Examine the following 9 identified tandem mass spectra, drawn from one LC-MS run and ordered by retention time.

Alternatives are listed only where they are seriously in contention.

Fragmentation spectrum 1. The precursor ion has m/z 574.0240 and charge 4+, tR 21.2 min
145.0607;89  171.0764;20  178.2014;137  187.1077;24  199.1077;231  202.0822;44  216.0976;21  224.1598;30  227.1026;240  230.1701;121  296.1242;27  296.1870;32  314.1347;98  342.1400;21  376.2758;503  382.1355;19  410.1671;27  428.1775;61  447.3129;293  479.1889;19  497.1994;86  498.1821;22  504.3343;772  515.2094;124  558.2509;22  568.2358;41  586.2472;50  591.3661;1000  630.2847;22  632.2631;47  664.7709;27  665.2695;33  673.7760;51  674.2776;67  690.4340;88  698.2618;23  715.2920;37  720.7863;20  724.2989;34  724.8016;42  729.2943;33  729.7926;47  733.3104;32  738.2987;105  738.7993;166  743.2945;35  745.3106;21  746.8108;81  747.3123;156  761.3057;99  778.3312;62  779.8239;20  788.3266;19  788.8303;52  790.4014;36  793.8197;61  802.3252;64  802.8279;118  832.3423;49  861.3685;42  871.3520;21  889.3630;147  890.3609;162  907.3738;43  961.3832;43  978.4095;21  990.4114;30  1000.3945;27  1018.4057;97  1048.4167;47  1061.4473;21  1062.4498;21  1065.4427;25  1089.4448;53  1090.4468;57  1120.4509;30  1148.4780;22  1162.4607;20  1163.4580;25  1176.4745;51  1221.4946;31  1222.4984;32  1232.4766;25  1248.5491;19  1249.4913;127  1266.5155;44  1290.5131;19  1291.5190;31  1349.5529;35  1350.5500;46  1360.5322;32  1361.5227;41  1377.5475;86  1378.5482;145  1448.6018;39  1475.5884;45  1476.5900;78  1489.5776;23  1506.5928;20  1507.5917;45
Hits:
1. PESNSAEGSDRSEEQVSGAK(tmt) | 0.99
Calculated mass: 2292.0669 Da; Intensity explained: 63%; Cleavages seen: 13 of 19
What each peak is:
ion	m/z
GS internal	145.06
VS internal	187.11
a2	199.11
SN internal	202.08
SGA internal	216.10
y2^2+	224.16
b2	227.10
tag ion	230.17
b3-18	296.12
y4^2+	296.19
b3	314.13
y1	376.28
b4-18	410.17
b4	428.18
y2	447.31
b5-18	497.20
b5-17	498.18
y3	504.33
b5	515.21
a6	558.25
b6-18	568.24
b6	586.25
y4	591.37
b13-18^2+	664.77
b13-17^2+	665.27
b13^2+	673.78
b13^2+ isotope	674.28
y5	690.43
b7-17	698.26
b7	715.29
b14-18^2+	729.29
b14-18^2+ isotope	729.79
b14^2+	738.30
b14^2+ isotope	738.80
b15-17^2+	793.82
b15^2+	802.33
b15^2+ isotope	802.83
b14	1475.59
b14 isotope	1476.59

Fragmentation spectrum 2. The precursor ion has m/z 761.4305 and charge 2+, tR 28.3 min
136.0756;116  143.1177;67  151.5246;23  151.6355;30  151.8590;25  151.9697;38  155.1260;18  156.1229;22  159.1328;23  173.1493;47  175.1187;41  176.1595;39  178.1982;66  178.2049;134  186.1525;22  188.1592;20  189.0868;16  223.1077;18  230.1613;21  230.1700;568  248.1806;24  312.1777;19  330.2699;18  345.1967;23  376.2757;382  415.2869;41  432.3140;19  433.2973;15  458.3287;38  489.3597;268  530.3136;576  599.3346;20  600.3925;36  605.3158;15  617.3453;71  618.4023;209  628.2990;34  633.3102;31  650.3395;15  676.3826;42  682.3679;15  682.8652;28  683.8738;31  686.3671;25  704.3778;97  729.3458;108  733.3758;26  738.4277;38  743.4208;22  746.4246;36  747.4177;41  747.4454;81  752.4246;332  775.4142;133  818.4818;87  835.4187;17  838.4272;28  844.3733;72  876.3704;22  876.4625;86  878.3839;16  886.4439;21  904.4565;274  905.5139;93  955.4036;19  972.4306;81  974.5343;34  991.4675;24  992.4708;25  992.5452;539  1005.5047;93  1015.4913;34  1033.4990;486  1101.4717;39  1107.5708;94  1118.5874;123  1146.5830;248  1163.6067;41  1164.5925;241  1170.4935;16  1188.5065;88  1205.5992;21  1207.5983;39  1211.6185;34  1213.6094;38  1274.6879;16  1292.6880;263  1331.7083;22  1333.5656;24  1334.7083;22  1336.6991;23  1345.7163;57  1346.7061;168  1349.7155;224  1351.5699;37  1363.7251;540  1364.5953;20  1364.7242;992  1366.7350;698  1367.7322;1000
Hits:
1. K(tmt)GDSSAEELK(tmt) | 0.90
2. (tmt)-KGDSSAEELK(tmt) | 0.10
Calculated mass: 1520.8452 Da; Intensity explained: 47%; Cleavages seen: 9 of 9; Taxon: Mus musculus
What each peak is (top candidate):
ion	m/z
tag ion	230.17
a1	330.27
y1	376.28
b2	415.29
y2	489.36
b3	530.31
b4-18	599.33
y3-18	600.39
b4	617.35
y3	618.40
a5	676.38
b5-18	686.37
b5	704.38
a6	747.42
y4	747.45
precursor-18^2+	752.42
b6	775.41
y5	818.48
a7	876.46
b7-18	886.44
b7	904.46
y6	905.51
y7-18	974.53
y7	992.55
a8	1005.50
b8-18	1015.49
b8	1033.50
y8	1107.57
a9	1118.59
b9	1146.58
y9	1164.59

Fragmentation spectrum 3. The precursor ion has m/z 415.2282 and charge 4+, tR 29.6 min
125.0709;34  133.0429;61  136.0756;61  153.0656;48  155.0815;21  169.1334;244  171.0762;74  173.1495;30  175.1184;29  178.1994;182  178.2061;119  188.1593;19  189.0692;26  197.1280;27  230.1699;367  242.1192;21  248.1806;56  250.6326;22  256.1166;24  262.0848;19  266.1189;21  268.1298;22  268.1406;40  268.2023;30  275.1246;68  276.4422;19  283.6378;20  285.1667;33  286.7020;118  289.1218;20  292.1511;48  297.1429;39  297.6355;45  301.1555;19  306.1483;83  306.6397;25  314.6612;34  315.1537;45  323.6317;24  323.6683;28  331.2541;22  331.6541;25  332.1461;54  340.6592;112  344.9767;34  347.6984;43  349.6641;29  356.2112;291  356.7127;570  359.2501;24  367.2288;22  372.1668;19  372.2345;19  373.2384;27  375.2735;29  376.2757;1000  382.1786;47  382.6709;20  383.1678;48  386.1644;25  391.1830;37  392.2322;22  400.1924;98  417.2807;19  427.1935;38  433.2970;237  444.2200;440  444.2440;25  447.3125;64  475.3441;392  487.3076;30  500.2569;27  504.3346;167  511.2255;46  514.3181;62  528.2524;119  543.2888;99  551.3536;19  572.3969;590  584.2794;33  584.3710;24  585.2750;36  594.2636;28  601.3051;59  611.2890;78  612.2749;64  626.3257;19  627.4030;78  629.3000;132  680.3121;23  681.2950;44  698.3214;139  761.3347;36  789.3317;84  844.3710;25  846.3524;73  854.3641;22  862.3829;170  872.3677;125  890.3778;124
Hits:
1. QRDQTC(cam)TPVPVK(tmt) | 0.99
Calculated mass: 1656.8820 Da; Intensity explained: 47%; Cleavages seen: 9 of 11; Taxon: Mus musculus
What each peak is:
ion	m/z
imm C(cam)	133.04
tag ion	230.17
b4-17^2+	256.12
b2-17	268.14
b2	285.17
y3^2+	286.70
b5-18^2+	306.15
b5-17^2+	306.64
b5^2+	315.15
y1-17	359.25
y1	376.28
b3-17	383.17
b6-18^2+	386.16
b3	400.19
y2	475.34
a4	500.26
b4-17	511.23
b4	528.25
y3	572.40
a5	601.31
b5-18	611.29
b5-17	612.27
b5	629.30
a6	761.33
b6	789.33
a7	862.38
b7-18	872.37
b7	890.38

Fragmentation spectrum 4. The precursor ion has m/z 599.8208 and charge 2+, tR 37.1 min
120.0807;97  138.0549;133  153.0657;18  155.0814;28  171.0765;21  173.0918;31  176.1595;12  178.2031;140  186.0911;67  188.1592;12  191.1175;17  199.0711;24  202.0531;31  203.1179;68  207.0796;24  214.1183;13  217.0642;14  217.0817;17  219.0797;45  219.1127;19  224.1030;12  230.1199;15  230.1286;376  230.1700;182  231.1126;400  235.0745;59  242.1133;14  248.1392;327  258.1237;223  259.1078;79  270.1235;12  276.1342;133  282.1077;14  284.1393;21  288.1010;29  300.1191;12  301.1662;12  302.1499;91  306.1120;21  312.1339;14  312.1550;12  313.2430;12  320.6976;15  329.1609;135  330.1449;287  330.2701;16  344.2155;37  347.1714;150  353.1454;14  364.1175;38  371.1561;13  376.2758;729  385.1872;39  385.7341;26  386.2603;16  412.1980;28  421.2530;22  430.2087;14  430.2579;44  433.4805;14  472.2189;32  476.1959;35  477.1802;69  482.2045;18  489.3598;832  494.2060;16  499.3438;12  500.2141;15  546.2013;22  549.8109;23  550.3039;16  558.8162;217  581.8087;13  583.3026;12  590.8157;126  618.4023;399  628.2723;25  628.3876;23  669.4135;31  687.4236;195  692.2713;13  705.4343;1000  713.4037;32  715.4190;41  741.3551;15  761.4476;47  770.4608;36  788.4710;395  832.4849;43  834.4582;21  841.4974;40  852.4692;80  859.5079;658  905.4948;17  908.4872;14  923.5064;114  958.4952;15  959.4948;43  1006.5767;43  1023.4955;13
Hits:
1. QFAM(ox)SELK(tmt) | 0.99
Calculated mass: 1197.6267 Da; Intensity explained: 72%; Cleavages seen: 6 of 7
What each peak is:
ion	m/z
imm F	120.08
FA-28 internal	191.12
SE-18 internal	199.07
M(ox)S-28 internal	207.08
M(ox)S-18 internal	217.06
SE internal	217.08
AM(ox) internal	219.08
FA internal	219.11
tag ion	230.17
M(ox)S internal	235.07
a2	248.14
b2-18	258.12
b2-17	259.11
b2	276.13
AM(ox)S-18 internal	288.10
AM(ox)S internal	306.11
b3-18	329.16
b3-17	330.14
y4-18^2+	344.22
b3	347.17
M(ox)SE internal	364.12
y1	376.28
b4-64	430.21
b4-18	476.20
b4-17	477.18
y2	489.36
b4	494.21
precursor-18^2+	590.82
y3	618.40
y4-18	687.42
b6-18	692.27
y4	705.43
y5-64	788.47
y5-18	834.46
y5	852.47
y6-64	859.51
y6-18	905.49
y6	923.51
y7-64	1006.58

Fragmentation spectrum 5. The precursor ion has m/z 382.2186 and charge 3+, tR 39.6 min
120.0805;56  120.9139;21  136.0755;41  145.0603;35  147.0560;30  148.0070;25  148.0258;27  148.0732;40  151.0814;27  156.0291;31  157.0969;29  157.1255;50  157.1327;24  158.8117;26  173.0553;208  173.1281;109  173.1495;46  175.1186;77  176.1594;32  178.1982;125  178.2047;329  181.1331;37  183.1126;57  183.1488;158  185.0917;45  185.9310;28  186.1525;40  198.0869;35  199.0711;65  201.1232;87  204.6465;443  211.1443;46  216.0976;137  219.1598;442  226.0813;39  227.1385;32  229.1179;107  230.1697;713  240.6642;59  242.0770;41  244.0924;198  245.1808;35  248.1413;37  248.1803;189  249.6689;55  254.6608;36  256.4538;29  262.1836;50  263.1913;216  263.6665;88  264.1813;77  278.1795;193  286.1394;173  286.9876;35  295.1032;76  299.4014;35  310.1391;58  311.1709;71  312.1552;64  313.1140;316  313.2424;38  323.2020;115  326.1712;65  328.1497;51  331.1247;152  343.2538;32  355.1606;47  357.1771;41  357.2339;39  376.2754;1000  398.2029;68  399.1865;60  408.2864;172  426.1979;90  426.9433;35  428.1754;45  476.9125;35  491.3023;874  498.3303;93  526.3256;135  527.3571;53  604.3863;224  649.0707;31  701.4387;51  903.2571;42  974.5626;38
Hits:
1. IDGASPLDK(tmt) | 0.99
Calculated mass: 1143.6338 Da; Intensity explained: 41%; Cleavages seen: 7 of 8; Taxon: Mus musculus
What each peak is:
ion	m/z
GAS-18 internal	198.09
a2	201.12
GAS internal	216.10
b2	229.12
tag ion	230.17
DGA internal	244.09
b3	286.14
PLD internal	326.17
DGAS internal	331.12
b4	357.18
y1	376.28
b5-18	426.20
y2	491.30
y3	604.39
y4	701.44

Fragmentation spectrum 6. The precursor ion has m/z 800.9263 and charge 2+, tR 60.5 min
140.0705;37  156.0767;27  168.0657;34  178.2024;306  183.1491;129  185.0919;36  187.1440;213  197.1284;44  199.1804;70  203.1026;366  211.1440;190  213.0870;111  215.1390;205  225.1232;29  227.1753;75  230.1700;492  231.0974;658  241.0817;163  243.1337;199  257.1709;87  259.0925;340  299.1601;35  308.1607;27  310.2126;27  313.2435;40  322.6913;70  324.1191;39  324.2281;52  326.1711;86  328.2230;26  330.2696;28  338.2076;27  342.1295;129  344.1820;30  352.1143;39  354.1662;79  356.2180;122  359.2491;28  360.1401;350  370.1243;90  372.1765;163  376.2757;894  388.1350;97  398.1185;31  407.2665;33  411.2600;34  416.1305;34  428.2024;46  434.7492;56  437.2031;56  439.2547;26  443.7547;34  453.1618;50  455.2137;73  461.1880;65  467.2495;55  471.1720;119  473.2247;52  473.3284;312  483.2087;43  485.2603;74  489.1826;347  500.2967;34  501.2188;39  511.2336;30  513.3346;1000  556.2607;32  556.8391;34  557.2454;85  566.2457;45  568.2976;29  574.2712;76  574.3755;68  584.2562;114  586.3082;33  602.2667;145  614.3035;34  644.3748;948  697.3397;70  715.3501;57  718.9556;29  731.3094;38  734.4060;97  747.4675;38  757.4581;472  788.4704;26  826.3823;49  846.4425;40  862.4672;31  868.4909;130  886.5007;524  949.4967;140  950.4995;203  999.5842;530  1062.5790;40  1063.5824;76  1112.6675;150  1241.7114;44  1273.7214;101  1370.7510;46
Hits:
1. TEEELLEIMHK(tmt) | 0.99
Calculated mass: 1599.8381 Da; Intensity explained: 73%; Cleavages seen: 9 of 10; Taxon: Mus musculus
What each peak is:
ion	m/z
LL-28 internal	199.18
a2	203.10
b2-18	213.09
EL-28 internal	215.14
EL-18 internal	225.12
LL internal	227.18
tag ion	230.17
b2	231.10
EE-18 internal	241.08
EL internal	243.13
EE internal	259.09
ELL-18 internal	338.21
b3-18	342.13
EEL-18 internal	354.17
ELL internal	356.22
y1-17	359.25
b3	360.14
EEE-18 internal	370.12
EEL internal	372.18
y1	376.28
EEE internal	388.14
y5-18^2+	434.75
y5^2+	443.75
a4	461.19
b4-18	471.17
EELL internal	485.26
b4	489.18
y6^2+	500.30
EEEL internal	501.22
EIMH internal	511.23
y2	513.33
y7^2+	556.84
a5	574.27
b5-18	584.26
b5	602.27
y3	644.37
b6-18	697.34
b6	715.35
y4	757.46
b7-18	826.38
y5-18	868.49
y5	886.50
y6	999.58
y7	1112.67
y8	1241.71
y9	1370.75

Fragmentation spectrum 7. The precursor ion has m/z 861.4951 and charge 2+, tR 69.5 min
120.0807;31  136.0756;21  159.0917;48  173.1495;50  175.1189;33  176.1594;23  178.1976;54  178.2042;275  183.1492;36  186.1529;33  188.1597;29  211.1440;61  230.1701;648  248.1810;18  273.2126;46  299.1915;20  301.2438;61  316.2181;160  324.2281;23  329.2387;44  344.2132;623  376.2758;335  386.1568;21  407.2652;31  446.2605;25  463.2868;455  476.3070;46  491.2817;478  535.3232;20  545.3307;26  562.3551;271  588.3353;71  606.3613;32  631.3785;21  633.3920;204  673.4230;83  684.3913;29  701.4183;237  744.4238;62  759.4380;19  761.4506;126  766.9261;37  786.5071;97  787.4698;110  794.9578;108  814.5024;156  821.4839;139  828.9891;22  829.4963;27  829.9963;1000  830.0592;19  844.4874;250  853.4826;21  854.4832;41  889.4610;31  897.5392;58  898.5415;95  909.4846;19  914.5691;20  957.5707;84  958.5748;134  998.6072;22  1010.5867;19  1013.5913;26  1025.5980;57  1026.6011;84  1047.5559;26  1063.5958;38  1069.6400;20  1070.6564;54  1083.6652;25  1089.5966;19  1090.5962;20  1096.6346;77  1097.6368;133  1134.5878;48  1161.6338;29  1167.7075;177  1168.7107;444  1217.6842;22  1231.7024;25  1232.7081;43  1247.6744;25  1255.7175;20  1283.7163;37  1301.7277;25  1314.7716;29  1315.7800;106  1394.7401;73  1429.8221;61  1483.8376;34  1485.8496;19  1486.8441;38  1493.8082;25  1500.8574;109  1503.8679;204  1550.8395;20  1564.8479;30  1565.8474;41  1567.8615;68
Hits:
1. (tmt)-NFPLLM(ox)QAWK(tmt) | 0.99
Calculated mass: 1720.9740 Da; Intensity explained: 52%; Cleavages seen: 9 of 9; Taxon: Mus musculus
What each peak is:
ion	m/z
imm F	120.08
imm W	159.09
tag ion	230.17
a1	316.22
PLL internal	324.23
b1	344.21
y1	376.28
a2	463.29
b2	491.28
y2-17	545.33
y2	562.36
b3	588.34
y3	633.39
a4	673.42
b4-17	684.39
b4	701.42
y4-17	744.42
y4	761.45
a5	786.51
b5	814.50
precursor-64^2+	829.50
y5-64	844.49
b6-64	897.54
y6-64	957.57
b7-64	1025.60
y7-64	1070.66
b7	1089.60
b7 isotope	1090.60
b8-64	1096.63
y8-64	1167.71
y8	1231.70
y9-64	1314.77

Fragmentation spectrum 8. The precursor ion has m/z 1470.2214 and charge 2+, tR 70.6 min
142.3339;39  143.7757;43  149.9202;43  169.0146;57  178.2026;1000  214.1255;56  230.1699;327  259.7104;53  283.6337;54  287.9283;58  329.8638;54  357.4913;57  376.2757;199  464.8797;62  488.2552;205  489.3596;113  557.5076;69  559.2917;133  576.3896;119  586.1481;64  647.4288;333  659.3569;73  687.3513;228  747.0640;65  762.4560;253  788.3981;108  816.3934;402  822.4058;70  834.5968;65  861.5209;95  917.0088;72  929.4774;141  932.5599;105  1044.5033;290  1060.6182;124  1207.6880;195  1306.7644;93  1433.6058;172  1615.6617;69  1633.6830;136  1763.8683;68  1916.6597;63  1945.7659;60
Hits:
1. (tmt)-EEAQEIDC(cam)NDEAVFQAVDASLK(tmt) | 0.99
Calculated mass: 2938.4272 Da; Intensity explained: 64%; Cleavages seen: 17 of 21; Taxon: Mus musculus
What each peak is:
ion	m/z
tag ion	230.17
y1	376.28
b2	488.26
y2	489.36
b3	559.29
y3	576.39
y4	647.43
a4	659.36
b4	687.35
y5	762.46
a5	788.40
b5	816.39
y6	861.52
b6	929.48
y7	932.56
b7	1044.50
y8	1060.62
y9	1207.69
y10	1306.76
b10	1433.61
b12-18	1615.66
b12	1633.68

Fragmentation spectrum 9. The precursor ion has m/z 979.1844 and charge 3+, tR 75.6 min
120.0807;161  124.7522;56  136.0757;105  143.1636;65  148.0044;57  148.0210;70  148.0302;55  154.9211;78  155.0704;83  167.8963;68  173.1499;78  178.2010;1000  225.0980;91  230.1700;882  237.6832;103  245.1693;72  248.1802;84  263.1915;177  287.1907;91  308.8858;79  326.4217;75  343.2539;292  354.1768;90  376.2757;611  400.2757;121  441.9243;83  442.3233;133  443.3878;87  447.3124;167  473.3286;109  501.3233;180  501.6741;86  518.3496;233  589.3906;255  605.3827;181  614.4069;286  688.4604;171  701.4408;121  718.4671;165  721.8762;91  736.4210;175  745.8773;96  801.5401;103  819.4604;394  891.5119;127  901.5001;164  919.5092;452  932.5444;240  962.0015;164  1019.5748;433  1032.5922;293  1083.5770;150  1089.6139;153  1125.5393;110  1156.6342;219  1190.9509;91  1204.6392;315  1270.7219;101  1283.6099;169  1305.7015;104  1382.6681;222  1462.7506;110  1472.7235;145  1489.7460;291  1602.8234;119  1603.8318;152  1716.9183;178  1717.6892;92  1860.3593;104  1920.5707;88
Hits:
1. (tmt)-GLTLSW(diox)IGDGNNILHSIM(ox)MSAAK(tmt) | 0.90
Calculated mass: 2934.5349 Da; Intensity explained: 56%; Cleavages seen: 17 of 22; Taxon: Mus musculus
What each peak is:
ion	m/z
tag ion	230.17
b1	287.19
y1	376.28
b2	400.28
y2	447.31
a3	473.33
b3	501.32
y3	518.35
y4	605.38
b4	614.41
b5	701.44
y5	736.42
y6-64	819.46
a6	891.51
b6-18	901.50
b6	919.51
y7-64	932.54
b16-17^2+	962.00
y8-64	1019.57
b7	1032.59
y8	1083.58
b8	1089.61
y9-64	1156.63
b9	1204.64
b12-17	1472.72
b12	1489.75
b13	1602.82
b13 isotope	1603.83

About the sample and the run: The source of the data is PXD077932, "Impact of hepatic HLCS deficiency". In terms of species, the sample is from Mus musculus. Study of how liver-specific loss of the biotin ligase Hlcs, which removes all biotin-dependent carboxylation, changes the liver proteome. Livers of 24 h fasted Hlcs floxed mice injected with eGFP (control) or iCre virus were pooled in one TMT 10-plex set and fractionated into 24 fractions. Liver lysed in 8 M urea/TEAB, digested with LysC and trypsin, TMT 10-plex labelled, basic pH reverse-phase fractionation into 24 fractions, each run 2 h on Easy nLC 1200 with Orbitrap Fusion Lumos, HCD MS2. Recorded for this sample: run type: fraction series; material: liver; genotype: Hlcs floxed; time: 24 h fasted; tmt mix: eGFP-injected control and iCre-injected Hlcs liver knockout; fraction: 24. Proteolysis was carried out with trypsin. Fragmentation: HCD; instrument: Orbitrap Fusion Lumos.